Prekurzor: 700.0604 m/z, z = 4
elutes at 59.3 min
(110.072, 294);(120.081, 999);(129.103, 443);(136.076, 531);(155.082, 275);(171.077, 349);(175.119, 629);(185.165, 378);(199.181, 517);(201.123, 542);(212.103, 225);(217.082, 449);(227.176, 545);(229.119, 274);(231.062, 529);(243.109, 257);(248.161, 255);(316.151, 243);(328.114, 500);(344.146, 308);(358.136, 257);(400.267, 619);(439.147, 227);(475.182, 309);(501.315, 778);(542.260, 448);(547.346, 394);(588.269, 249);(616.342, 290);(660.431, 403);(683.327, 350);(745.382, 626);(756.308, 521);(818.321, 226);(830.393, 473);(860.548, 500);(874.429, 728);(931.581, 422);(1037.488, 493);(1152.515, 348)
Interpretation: ILEPDDFLDDLDDEDYEEDTPKR (secure)
Modifications: none
Molecular formula: C120H177N27O50
Calculated monoisotopic mass: 2796.2138 Da
Precursor error: -0.5 ppm
Backbone bonds with an ion: 12 of 22
Source protein: Zinc finger protein ubi-d4 (DPF2, Q92785)
Protein's organism: Homo sapiens
Stretches of unproven order: E3-D6, L8-L11, D12-E14, P21-K22
Assignments:
(110.072, 294) [n/a];(120.081, 999) [immonium F];(129.103, 443) [n/a];(136.076, 531) [immonium Y];(155.082, 275) [n/a];(171.077, 349) [n/a];(175.119, 629) [y1];(185.165, 378) [n/a];(199.181, 517) [a2];(201.123, 542) [int(LD-CO)];(212.103, 225) [n/a];(217.082, 449) [int(DT)];(227.176, 545) [b2];(229.119, 274) [int(LD)];(231.062, 529) [int(DD)];(243.109, 257) [n/a];(248.161, 255) [n/a];(316.151, 243) [n/a];(328.114, 500) [int(PDD)];(344.146, 308) [int(LDD)];(358.136, 257) [n/a];(400.267, 619) [y3];(439.147, 227) [n/a];(475.182, 309) [int(PDDF)];(501.315, 778) [y4];(542.260, 448) [n/a];(547.346, 394) [n/a];(588.269, 249) [int(PDDFL)];(616.342, 290) [y5];(660.431, 403) [n/a];(683.327, 350) [b6];(745.382, 626) [y6];(756.308, 521) [y12++];(818.321, 226) [n/a];(830.393, 473) [b7];(860.548, 500) [n/a];(874.429, 728) [y7];(931.581, 422) [n/a];(1037.488, 493) [y8];(1152.515, 348) [y9]

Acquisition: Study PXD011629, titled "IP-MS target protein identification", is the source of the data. The sample: material: SDS-PAGE gel band of immunoprecipitate; treatment: immunoprecipitation with monoclonal antibody; extract: antibody pull-down, in-gel digest. The digest was prepared with trypsin. Fragmentation | HCD.